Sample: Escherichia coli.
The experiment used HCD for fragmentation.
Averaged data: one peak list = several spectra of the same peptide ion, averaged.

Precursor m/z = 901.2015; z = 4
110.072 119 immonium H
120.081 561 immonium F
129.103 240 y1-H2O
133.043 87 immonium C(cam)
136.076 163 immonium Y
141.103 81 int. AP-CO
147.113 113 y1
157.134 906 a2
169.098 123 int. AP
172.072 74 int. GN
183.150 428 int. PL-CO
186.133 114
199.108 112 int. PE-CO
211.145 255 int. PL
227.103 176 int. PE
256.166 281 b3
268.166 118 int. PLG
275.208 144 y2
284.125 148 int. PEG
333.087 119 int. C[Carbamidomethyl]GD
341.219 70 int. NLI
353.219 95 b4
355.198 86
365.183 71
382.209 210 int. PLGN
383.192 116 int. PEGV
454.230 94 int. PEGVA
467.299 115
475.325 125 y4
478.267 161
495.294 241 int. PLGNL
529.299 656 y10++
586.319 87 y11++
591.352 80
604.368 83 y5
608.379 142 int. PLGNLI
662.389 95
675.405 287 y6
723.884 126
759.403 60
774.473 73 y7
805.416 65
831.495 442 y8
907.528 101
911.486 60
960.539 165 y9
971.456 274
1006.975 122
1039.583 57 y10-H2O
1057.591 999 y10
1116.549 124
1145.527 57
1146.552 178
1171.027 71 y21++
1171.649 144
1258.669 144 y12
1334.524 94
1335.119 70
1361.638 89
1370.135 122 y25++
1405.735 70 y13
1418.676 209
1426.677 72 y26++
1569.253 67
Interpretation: ALAPLGNLIALDVHSTDYC[Carbamidomethyl]GDFSNPEGVAETVKK
Est. probability: 99%
Modifications: carbamidomethylation on C19
Monoisotopic mass: 3600.7770 Da
Backbone bonds with an ion: 17 of 33
Order not fixed by the main ion series: A1-A3, L5-L8, A10-V13, H14-D21, T31-V32